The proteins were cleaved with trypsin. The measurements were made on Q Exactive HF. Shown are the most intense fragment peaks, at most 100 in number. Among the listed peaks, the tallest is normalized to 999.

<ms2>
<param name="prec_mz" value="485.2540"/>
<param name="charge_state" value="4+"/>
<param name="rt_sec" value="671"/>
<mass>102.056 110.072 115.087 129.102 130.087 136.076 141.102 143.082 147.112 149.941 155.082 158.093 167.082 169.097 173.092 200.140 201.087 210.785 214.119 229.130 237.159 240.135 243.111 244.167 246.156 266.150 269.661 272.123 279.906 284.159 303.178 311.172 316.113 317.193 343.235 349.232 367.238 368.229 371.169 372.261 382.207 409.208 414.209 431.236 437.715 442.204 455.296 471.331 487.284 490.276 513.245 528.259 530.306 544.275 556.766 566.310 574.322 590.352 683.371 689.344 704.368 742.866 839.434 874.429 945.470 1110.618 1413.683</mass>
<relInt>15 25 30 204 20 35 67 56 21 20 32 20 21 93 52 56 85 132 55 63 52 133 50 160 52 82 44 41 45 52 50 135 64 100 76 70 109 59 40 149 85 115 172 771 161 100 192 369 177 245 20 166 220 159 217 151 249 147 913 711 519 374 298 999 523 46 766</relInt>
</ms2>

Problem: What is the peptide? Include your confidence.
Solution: AEAKPSVPAAAAGGADSDKPK
Reliability: confident, 99%
Next best: none close

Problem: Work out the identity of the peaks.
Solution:
102.056: imm. E
115.087: internal AA-CO
129.102: y1-H2O+
130.087: y1-NH3+
141.102: internal PA-CO
143.082: internal AA
147.112: y1+
169.097: internal PA
173.092: a2+
200.140: internal AK
201.087: b2+
214.119: internal AAA
240.135: b5-H2O++
244.167: y2+
266.150: internal PSV-H2O
272.123: b3+
284.159: internal PSV
311.172: internal PAAA
372.261: y3+
382.207: b4-H2O+
409.208: y8++
437.715: y9++
487.284: y4+
544.275: y12++
574.322: y5+
683.371: b7+
689.344: y6+
874.429: y9+
945.470: y10+

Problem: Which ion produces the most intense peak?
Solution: Ion: y9+. m/z: 874.429. Corresponds to the last 9 residues (GGADSDKPK), charge 1+.

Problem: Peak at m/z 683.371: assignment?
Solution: m/z 683.371 represents b7+, namely the first 7 residues (AEAKPSV), charge 1+.

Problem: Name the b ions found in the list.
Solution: b2, b3 and b7.